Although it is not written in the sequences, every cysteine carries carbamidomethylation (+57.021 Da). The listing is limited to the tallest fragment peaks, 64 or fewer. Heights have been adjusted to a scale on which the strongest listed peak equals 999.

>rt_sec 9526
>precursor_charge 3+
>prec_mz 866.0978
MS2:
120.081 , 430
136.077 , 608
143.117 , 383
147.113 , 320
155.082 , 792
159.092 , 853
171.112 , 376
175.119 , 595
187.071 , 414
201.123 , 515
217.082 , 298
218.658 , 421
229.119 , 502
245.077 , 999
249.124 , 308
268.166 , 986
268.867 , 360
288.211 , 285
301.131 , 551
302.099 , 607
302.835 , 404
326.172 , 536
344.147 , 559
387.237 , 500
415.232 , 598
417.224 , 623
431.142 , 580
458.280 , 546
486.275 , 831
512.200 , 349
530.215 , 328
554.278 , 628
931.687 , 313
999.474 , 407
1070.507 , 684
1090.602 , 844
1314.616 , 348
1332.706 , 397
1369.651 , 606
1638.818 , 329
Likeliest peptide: GEDEVIPGLFAVGEIACVSVHGANR
Conf.: 90%
PTMs: only the fixed ones; Molecular formula: C112H178N32O37S; Error: -1.4 ppm; Explained intensity: 44%; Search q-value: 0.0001; Taxon: Proteus mirabilis; Residues whose order the peaks leave open: G1-E2, I6-V12, G13-I15, C17-V20, G22-N24
Interpreted peaks:
ion	m/z
y_1	175.119
y_4	417.224
y_5	554.278
y_9	999.474
y_10	1070.507
y_13	1369.651
b_2	187.071
b_3	302.099
b_4	431.142
b_5	530.215
b_5-18	512.200
IPG internal	268.166
DEV internal	344.147
PGLF internal	415.232
PGLFA internal	486.275
imm. F	120.081

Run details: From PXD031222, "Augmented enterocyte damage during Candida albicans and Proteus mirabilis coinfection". The study's record names Candida albicans and Proteus mirabilis HI4320. Sample conditions: strain: HI4320; medium: KBM cell culture medium; treatment: none (unconditioned medium); time: 5 h. Digestion was done with trypsin. The mass spectrometer was Q Exactive HF.